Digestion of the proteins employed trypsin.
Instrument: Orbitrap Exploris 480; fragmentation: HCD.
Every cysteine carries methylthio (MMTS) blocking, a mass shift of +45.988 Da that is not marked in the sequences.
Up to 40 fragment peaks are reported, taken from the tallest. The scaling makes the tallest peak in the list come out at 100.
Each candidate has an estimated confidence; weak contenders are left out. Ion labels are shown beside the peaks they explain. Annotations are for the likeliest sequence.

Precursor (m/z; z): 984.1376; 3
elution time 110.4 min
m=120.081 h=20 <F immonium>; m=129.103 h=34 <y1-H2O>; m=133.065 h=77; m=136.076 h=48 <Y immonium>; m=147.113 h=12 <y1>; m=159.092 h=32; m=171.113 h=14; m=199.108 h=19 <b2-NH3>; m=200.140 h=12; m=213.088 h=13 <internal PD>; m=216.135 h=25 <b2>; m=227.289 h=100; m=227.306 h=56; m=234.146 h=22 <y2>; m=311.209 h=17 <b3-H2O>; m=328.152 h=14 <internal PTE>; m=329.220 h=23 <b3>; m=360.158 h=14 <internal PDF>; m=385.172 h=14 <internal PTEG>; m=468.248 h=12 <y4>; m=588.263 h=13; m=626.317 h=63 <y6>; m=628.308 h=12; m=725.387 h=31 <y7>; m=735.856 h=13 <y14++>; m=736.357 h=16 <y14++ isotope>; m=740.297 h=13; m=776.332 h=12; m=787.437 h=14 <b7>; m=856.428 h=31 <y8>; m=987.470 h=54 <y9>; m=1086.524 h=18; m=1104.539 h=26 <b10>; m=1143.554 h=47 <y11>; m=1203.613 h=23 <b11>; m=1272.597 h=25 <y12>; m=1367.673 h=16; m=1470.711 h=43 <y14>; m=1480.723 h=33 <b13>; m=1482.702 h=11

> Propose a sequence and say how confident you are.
{"SKIPDFVEGMVYNPTEGVMMVGTYASK": "near certain, 99%"}